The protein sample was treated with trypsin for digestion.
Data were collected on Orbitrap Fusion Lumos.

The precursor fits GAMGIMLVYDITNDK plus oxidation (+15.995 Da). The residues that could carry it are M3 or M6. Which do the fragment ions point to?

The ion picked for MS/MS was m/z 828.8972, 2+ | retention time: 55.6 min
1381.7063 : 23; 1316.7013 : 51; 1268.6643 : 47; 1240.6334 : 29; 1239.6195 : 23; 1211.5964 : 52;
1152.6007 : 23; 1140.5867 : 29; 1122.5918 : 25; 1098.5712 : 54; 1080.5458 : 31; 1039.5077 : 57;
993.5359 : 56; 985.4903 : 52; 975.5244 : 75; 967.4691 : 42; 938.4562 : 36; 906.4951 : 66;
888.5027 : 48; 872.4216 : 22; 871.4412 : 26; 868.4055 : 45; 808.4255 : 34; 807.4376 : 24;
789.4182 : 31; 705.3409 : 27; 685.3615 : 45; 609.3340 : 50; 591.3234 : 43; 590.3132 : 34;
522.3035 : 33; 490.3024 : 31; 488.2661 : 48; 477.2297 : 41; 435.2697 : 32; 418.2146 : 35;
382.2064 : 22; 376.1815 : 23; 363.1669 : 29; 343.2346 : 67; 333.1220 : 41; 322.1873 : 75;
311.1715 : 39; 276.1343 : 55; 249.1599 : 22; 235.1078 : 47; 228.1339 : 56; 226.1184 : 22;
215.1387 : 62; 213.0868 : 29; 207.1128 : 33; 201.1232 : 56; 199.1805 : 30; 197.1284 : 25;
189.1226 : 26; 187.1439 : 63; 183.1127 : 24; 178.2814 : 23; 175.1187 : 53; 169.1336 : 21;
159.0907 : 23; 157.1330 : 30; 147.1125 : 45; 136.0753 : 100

Looking at b4 at 333.1220, y10 at 1211.5964 and y12 at 1381.7063, the match is with M3, not with M6. Modification site M3, peptide GAM[+15.9949]GIMLVYDITNDK.

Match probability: 90%
Interpreted peaks: 147.1125 is y1; 376.1815 is y3; 477.2297 is y4; 590.3132 is y5; 705.3409 is y6; 868.4055 is y7; 967.4691 is y8; 1080.5458 is y9; 1211.5964 is y10; 1381.7063 is y12; 333.1220 is b4; 382.2064 is b5-CH4SO; 136.0753 is immonium Y